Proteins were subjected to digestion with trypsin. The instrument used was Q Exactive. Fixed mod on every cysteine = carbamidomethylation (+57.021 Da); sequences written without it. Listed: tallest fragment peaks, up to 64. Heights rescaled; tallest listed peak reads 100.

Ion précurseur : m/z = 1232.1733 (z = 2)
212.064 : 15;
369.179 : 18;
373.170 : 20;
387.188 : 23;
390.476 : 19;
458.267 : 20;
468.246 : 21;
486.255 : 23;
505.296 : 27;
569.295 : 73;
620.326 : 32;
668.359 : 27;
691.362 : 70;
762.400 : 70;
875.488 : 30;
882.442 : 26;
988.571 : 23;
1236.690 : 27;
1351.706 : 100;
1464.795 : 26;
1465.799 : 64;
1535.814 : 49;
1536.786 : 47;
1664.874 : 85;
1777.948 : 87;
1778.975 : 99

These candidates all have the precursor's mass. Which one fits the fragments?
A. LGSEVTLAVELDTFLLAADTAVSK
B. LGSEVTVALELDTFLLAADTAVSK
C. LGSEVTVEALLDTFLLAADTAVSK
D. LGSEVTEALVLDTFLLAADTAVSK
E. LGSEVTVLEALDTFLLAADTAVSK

Final answer: E, LGSEVTVLEALDTFLLAADTAVSK.

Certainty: confident
Peak identities: y5 (505.296) | y6 (620.326) | y7 (691.362) | y8 (762.400) | y9 (875.488) | y10 (988.571) | y12 (1236.690) | y13 (1351.706) | y14 (1464.795) | y15 (1535.814) | y16 (1664.874) | y17 (1777.948) | b4 (387.188) | b5 (486.255) | b4-H2O (369.179) | b5-H2O (468.246) | b6-H2O (569.295) | b7-H2O (668.359) | int GSEV (373.170)